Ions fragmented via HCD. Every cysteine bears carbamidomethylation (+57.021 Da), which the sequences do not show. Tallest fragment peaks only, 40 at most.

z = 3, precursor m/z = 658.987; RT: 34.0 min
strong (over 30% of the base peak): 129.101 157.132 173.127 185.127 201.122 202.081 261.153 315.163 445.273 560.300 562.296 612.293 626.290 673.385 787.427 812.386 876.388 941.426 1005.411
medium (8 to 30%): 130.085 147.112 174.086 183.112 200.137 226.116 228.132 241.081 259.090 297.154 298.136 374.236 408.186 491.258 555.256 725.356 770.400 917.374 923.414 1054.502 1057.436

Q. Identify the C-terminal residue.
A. The residue is lysine (K).

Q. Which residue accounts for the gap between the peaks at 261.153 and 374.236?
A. The step is 113.083; leucine or isoleucine (L/I) has residue mass 113.084 and matches it.

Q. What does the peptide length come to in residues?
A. A total of 19 residues.

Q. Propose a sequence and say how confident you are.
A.
1. LSGGQSEEEASINLN[+0.9840]AINK [very strong]

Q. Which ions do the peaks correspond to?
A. y5 = 560.30, y7 = 787.43, y4 = 445.27, y2 = 261.15, b4 = 315.16, a2 = 173.13, y6 = 673.39, int AI-CO = 157.13, int SGG = 202.08, b2 = 201.12, y1-H2O = 129.10, int AI = 185.13, y1 = 147.11, int IN = 228.13, b11-H2O = 1057.44, y3 = 374.24, y7-NH3 = 770.40, b4-H2O = 297.15, int IN-CO = 200.14, int EE = 259.09, int EE-H2O = 241.08, y1-NH3 = 130.09, b9 = 917.37, b2-H2O = 183.11

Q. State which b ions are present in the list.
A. b2, b4 and b9.

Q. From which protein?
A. Fructose-bisphosphate aldolase A (ALDOA, P04075), residues 271 to 289.

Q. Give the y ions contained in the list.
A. y1, y2, y3, y4, y5, y6 and y7.